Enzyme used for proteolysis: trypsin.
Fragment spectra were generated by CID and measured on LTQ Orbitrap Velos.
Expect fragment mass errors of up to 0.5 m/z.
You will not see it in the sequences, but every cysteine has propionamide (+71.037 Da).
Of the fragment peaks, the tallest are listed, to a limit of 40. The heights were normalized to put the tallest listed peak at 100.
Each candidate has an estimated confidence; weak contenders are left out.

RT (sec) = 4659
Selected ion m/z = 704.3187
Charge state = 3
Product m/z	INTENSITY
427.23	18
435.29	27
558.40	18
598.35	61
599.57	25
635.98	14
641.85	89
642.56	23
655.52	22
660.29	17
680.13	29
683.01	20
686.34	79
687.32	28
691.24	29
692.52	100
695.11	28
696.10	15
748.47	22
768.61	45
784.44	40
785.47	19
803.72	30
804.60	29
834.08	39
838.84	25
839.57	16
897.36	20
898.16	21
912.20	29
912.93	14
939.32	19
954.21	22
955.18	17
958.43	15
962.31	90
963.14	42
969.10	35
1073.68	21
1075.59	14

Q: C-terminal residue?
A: Arginine, i.e. R.

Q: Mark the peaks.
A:
b4-H2O	427.23
y3	435.29
y4	598.35
b12-H2O 2+	655.52
y10 2+	660.29
b6	691.24
b13-H2O 2+	748.47
y12 2+	768.61
y5	784.44
y5 13C	785.47
y13 2+	834.08
b14 2+	838.84
b8	939.32
y7	958.43
b16 2+	969.10

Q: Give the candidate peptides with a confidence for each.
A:
  EVDTMDTFVDSSWYFLR, probability 0.99

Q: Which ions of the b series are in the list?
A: b6, b8, b14 and b16.